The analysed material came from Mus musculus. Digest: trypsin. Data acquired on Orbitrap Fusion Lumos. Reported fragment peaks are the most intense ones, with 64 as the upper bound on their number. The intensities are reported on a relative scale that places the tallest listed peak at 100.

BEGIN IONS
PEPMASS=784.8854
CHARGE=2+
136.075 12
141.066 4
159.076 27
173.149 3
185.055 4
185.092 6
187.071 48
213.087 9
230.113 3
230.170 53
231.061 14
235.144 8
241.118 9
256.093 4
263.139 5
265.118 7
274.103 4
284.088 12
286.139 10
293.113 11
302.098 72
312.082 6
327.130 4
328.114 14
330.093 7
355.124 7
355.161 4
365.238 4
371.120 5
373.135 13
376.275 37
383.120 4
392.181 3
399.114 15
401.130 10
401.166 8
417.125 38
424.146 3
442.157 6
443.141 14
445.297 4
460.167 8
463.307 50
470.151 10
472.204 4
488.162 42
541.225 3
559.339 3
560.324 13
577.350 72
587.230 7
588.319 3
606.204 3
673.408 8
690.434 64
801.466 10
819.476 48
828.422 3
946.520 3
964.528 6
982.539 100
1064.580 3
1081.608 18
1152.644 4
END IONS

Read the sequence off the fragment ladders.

A precursor at m/z 784.8854 with charge 2+ means a neutral mass of 1567.756 Da.

y series, reading in from the C-terminus, initial value water plus a proton (19.018):
y1 376.275: +357.257 = K(+229.16)
y2 463.307: +87.032 = S
y3 577.350: +114.043 = N
y4 690.434: +113.084 = L/I
y5 819.476: +129.042 = E
y6 982.539: +163.063 = Y
y7 1081.608: +99.069 = V
y8 1152.644: +71.036 = A
Delta (MH+ - last y): 416.12 = a gap of unknown composition

Series: b; read from: N-terminus; start: a proton (1.007):
b(n) 187.071: +186.064 = a gap (could be W, or A + D, or E + G, in either order)
b(n) 302.098: +115.027 = D
b(n) 417.125: +115.027 = D
b(n) 488.162: +71.037 = A
b(n) 587.230: +99.068 = V

Result: [186.064]DDAVYELNSK(tmt), incomplete where a mass is shown. Leu and Ile weigh the same, so both are written L.

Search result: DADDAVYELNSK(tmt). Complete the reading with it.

The gap of 186.064 is DA, calculated 186.064.
Whole peptide: calculated 1567.757 Da, measured 1567.756.

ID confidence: 0.99
Annotated peaks: 376.275: y1, 463.307: y2, 577.350: y3, 690.434: y4, 819.476: y5, 982.539: y6, 1081.608: y7, 1152.644: y8, 187.071: b2, 302.098: b3, 417.125: b4, 488.162: b5, 587.230: b6, 445.297: y2-18, 559.339: y3-18, 560.324: y3-17, 673.408: y4-17, 801.466: y5-18, 964.528: y6-18, 1064.580: y7-17, 284.088: b3-18, 399.114: b4-18, 470.151: b5-18, 159.076: a2, 274.103: a3, 460.167: a5, 231.061: internal DD, 235.144: internal VY-28, 263.139: internal VY, 265.118: internal YE-28, 286.139: internal DAV, 293.113: internal YE, 373.135: internal ADDA, 392.181: internal VYE, 401.166: internal DDAV, 136.075: imm. Y, 230.170: tag ion